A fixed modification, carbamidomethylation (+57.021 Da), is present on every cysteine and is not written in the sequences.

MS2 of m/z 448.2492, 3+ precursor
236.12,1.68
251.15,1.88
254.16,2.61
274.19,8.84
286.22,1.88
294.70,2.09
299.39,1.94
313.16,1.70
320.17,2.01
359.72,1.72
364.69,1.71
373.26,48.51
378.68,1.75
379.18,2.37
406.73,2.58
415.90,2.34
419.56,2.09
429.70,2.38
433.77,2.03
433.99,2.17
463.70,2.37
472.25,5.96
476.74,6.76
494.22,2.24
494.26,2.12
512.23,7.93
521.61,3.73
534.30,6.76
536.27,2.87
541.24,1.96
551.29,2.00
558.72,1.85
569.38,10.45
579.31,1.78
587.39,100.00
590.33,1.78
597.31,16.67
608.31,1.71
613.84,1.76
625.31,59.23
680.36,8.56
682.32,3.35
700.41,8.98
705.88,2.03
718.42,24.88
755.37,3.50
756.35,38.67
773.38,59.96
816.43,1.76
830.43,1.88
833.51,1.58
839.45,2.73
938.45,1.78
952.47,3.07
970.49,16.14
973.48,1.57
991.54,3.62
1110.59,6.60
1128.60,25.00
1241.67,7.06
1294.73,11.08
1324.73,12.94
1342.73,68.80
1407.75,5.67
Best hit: TLHCLMK[hydroxyisobutyryl]VVR (90%)
Modifications: hydroxyisobutyrylation on K7
Formula: C58H103N17O15S2
Mass error: -0.2 ppm
Share of listed intensity explained: 67%
Bond coverage: 8 of 9
Source protein: Golgi apparatus protein 1 (Glg1, Q61543)
Residues: 457-466
Observed mass: 1341.726 Da
Residues the ladder does not order: V9-R10
Fragment ions: y2 = 274.19 | b5 2+ = 313.16 | y5 2+ = 359.72 | y3 = 373.26 | b6 2+ = 378.68 | b7-H2O 2+ = 476.74 | b4-H2O = 494.22 | b4 = 512.23 | y4-H2O = 569.38 | y4 = 587.39 | b5 = 625.31 | y5 = 718.42 | b6 = 756.35 | b7-H2O = 952.47 | b7 = 970.49 | y7 = 991.54 | y8 = 1128.60 | y9 = 1241.67 | p = 1342.73

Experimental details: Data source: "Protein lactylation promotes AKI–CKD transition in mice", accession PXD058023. Biological source: Mus musculus. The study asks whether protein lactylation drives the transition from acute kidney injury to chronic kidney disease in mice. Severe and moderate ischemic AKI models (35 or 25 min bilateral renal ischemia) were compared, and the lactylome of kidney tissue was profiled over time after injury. The sample: material: kidney. The enzyme used for digestion was trypsin. Acquisition was done on timsTOF Pro. The peak lists were processed by MaxQuant, which moves fragments of known charge to their 1+ m/z.